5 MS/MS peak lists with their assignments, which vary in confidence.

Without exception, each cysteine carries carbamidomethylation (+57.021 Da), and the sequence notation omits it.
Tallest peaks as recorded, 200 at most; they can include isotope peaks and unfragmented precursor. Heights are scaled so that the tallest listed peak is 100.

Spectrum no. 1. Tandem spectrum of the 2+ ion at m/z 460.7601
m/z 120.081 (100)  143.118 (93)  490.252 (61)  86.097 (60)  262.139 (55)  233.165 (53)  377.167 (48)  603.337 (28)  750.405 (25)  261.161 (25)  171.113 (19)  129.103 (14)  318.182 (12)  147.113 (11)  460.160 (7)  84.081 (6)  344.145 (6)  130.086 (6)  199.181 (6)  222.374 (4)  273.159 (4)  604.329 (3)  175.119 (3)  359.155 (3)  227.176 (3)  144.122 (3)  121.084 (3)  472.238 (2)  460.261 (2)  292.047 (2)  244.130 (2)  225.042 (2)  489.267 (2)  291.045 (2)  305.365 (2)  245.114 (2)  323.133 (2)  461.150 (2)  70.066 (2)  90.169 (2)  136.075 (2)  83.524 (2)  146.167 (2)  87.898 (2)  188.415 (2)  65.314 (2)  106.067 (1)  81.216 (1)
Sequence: unknown
Measured neutral mass: 919.506 Da

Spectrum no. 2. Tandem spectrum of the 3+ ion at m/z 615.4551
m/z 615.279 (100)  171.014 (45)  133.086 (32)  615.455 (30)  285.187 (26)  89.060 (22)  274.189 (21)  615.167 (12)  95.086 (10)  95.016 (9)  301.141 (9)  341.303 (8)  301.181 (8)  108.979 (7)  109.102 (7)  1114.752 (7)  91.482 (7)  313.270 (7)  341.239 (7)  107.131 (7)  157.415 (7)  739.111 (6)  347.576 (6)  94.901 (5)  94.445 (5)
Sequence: no reliable match
Measured neutral mass: 1843.343 Da

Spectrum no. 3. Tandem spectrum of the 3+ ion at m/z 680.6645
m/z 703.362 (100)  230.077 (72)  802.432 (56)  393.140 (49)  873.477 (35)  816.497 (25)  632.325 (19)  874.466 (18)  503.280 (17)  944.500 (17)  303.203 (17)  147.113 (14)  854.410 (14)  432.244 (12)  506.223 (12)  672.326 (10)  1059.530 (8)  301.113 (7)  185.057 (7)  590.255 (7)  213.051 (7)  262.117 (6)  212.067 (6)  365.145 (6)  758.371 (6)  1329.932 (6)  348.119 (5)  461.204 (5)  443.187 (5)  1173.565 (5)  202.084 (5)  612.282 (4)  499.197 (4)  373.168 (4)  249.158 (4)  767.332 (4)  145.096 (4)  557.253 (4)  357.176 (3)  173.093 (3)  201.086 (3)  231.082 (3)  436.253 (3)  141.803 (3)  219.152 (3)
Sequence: unassigned
Measured neutral mass: 2038.972 Da

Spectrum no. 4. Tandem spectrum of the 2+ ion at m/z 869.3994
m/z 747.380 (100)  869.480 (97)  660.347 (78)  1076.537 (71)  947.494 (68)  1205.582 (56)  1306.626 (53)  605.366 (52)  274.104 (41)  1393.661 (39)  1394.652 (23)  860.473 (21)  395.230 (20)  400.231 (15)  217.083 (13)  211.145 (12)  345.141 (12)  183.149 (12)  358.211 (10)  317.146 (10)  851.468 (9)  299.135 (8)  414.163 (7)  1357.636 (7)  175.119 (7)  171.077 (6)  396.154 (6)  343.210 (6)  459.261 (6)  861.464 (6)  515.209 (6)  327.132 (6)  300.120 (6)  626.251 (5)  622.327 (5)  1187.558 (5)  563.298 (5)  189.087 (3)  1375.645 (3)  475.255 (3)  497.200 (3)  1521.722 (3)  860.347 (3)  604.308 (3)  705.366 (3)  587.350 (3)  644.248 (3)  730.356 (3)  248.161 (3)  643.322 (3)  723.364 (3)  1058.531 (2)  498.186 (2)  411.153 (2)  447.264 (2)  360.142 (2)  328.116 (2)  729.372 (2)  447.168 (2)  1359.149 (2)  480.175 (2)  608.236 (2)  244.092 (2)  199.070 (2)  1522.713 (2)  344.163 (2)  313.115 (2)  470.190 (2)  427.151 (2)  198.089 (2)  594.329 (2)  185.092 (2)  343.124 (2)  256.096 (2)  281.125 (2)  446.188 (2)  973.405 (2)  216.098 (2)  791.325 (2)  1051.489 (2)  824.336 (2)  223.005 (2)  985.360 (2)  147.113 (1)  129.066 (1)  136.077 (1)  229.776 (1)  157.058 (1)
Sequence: unidentified
Measured neutral mass: 1736.784 Da

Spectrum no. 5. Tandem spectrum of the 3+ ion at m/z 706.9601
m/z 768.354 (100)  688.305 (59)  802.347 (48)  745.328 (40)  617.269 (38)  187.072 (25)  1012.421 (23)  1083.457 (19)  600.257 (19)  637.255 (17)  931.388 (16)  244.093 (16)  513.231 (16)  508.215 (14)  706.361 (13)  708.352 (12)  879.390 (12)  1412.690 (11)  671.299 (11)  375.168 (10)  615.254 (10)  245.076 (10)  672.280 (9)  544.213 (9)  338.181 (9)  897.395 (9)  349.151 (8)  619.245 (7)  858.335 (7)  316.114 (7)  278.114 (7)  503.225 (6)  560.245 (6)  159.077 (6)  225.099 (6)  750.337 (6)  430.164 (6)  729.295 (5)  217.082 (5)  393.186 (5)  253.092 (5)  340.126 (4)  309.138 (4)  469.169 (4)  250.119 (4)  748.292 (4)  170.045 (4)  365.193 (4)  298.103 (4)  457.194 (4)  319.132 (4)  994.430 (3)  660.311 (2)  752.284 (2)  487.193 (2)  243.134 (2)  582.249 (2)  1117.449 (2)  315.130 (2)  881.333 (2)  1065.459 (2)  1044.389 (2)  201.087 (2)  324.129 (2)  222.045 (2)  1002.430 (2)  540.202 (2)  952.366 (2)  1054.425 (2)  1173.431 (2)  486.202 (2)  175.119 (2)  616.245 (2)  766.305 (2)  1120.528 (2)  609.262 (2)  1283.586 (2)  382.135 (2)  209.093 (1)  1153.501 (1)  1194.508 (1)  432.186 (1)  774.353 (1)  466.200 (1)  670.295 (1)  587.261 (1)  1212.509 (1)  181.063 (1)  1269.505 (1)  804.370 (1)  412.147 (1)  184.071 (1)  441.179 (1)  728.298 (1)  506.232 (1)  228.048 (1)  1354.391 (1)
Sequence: no confident match
Measured neutral mass: 2117.858 Da

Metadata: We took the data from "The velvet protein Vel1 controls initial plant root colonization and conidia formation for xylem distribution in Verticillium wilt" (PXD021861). Species sampled: Verticillium dahliae JR2. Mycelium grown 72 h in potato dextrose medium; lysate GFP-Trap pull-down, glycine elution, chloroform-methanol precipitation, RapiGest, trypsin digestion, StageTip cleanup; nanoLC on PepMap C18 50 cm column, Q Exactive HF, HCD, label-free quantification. The peptides result from digestion with trypsin. Acquisition instrument: Q Exactive HF. The software merged each recognised isotope cluster into one peak at charge 1.